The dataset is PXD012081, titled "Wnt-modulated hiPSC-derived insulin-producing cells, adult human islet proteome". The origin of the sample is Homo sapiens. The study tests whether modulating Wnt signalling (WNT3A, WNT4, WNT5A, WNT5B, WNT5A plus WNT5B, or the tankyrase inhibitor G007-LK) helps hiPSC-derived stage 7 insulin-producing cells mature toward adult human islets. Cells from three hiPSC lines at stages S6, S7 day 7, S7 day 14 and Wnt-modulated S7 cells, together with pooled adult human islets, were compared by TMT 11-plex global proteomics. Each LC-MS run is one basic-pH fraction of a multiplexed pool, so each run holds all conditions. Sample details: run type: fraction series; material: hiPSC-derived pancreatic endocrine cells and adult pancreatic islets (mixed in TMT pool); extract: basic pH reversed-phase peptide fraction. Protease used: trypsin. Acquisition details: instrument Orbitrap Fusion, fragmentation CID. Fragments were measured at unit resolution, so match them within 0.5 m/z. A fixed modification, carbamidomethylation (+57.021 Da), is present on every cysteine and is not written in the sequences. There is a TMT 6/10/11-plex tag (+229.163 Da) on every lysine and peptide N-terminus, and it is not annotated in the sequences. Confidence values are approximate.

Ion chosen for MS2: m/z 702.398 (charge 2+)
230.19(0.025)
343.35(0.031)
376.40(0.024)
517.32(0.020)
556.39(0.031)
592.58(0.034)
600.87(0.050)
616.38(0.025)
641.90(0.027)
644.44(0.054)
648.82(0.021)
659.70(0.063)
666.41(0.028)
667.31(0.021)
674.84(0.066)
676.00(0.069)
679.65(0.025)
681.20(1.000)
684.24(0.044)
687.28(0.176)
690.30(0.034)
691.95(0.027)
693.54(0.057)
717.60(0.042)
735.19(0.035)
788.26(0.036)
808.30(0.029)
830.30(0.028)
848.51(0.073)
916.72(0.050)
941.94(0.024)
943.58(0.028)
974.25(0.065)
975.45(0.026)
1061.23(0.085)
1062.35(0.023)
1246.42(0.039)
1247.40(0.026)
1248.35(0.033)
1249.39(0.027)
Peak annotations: y5 (556.39), y6 (687.28), y7 (788.26), y10 (1061.23), b1 (343.35), b3 (517.32), b4 (616.38), b5 (717.60), b6 (848.51), b6-H2O (830.30), precursor-H2O^2+ (693.54), y10 isotope (1062.35)
Candidates: {"LSSVTMPNVAR": 0.99}
Modifications: only the fixed ones; Elemental formula: C57[13C]4H107N16[15N]O18S; Monoisotopic mass: 1402.7805 Da; Backbone bonds with an ion: 5 of 10; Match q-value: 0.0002; Protein: Teneurin-4 (TENM4, Q6N022); Location: 1953-1963; Organism: Homo sapiens; Precursor neutral mass: 1402.781 Da